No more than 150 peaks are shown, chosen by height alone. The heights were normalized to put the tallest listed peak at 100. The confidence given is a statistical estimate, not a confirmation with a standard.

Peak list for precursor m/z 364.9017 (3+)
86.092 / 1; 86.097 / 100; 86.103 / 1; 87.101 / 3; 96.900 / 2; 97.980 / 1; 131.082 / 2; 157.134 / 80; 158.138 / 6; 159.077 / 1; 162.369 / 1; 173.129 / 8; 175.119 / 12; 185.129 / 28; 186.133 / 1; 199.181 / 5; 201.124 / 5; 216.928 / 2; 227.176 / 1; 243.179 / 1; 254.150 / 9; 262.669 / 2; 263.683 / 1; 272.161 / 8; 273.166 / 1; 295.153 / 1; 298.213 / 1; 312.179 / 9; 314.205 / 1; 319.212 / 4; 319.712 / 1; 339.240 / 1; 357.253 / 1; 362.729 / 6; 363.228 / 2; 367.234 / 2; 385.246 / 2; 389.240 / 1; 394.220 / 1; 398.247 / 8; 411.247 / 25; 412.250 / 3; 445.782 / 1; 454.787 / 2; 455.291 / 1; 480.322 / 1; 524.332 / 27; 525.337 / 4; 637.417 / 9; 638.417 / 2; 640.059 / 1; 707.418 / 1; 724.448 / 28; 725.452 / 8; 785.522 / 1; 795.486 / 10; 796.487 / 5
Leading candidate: ALLASLIVHR 99%
Modified residues: none
Elemental formula: C50H89N15O12
Precursor error: +1.6 ppm
Share of listed intensity explained: 96%
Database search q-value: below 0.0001
Fragment annotation:
  86.097 imm L/I
  87.101 imm L/I isotope
  131.082 internal-AS-CO
  157.134 a2
  158.138 a2 isotope
  159.077 internal-AS
  173.129 internal-SL-CO
  175.119 y1
  185.129 b2
  186.133 b2 isotope
  199.181 internal-LL-CO
  201.124 internal-SL
  227.176 internal-LL
  254.150 internal-LAS-H2O
  262.669 y4++
  272.161 internal-LAS
  273.166 internal-LAS isotope
  295.153 y2-NH3
  298.213 b3
  312.179 y2
  319.212 y5++
  319.712 y5++ isotope
  362.729 y6++
  363.228 y6++ isotope
  385.246 internal-LLAS
  389.240 y7-H2O++
  394.220 y3-NH3
  398.247 y7++
  411.247 y3
  412.250 y3 isotope
  445.782 y8-H2O++
  454.787 y8++
  455.291 y8++ isotope
  524.332 y4
  525.337 y4 isotope
  637.417 y5
  638.417 y5 isotope
  707.418 y6-NH3
  724.448 y6
  725.452 y6 isotope
  795.486 y7
  796.487 y7 isotope

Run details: Species sampled: Mus musculus. Experimental condition: material: primary hepatocytes; genotype: liver-specific Cluh knockout. Proteins were subjected to digestion with trypsin. Note that the data were acquired on Q Exactive with HCD fragmentation.